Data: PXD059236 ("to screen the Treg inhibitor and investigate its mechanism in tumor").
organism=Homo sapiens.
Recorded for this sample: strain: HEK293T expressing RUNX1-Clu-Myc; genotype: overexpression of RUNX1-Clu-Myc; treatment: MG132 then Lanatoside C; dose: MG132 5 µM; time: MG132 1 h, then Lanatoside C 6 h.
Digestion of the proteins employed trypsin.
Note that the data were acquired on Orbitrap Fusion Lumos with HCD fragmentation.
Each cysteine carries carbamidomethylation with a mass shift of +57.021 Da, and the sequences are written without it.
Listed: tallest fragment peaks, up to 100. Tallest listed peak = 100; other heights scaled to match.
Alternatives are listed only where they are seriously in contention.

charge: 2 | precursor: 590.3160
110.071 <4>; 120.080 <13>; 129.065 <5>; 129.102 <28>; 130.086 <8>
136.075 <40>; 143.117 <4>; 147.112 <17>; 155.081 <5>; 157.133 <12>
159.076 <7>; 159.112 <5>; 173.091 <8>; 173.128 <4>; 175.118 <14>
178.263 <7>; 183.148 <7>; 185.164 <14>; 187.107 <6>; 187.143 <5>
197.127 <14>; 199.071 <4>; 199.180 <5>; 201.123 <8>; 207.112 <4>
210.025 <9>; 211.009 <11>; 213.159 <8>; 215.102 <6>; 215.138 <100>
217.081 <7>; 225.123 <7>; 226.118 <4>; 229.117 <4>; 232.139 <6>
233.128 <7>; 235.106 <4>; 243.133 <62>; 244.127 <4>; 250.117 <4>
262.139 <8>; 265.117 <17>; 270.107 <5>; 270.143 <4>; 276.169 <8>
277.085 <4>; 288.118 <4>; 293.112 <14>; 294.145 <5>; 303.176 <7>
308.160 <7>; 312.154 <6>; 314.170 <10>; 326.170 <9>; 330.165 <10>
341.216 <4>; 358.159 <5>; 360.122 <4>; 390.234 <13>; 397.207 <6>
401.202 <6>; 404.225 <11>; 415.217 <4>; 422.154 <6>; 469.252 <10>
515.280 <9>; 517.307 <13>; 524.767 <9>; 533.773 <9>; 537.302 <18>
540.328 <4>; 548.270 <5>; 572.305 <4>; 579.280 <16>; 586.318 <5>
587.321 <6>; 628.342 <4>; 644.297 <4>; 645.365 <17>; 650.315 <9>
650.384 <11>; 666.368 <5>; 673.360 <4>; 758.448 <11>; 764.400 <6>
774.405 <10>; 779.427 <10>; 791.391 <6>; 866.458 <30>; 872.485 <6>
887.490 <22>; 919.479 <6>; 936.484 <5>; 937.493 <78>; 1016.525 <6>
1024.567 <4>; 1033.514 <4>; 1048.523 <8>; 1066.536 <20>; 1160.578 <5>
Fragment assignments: 147.112 is y1 | 262.139 is y2 | 390.234 is y3 | 537.302 is y4 | 650.384 is y5 | 779.427 is y6 | 866.458 is y7 | 937.493 is y8 | 469.252 is y8++ | 1066.536 is y9 | 533.773 is y9++ | 243.133 is b2 | 314.170 is b3 | 401.202 is b4 | 1033.514 is b9 | 129.102 is y1-H2O | 130.086 is y1-NH3 | 244.127 is y2-H2O | 919.479 is y8-H2O | 1048.523 is y9-H2O | 524.767 is y9-H2O++ | 225.123 is b2-H2O | 215.138 is a2 | 159.076 is AS internal | 199.071 is SE-H2O internal | 217.081 is SE internal | 270.107 is EAS-H2O internal | 276.169 is FK internal | 288.118 is EAS internal | 312.154 is SEL-H2O internal | 330.165 is SEL internal | 120.080 is imm. F
Assignment: LEASELFKDK (0.99)
Formula: C53H86N12O18 | Intensity explained: 51% | Bonds covered: 9 of 9 | Protein match: Unconventional myosin-Ib (MYO1B, O43795) | Species: Homo sapiens | Observed mass: 1178.617 Da | Order not fixed by the main ion series: none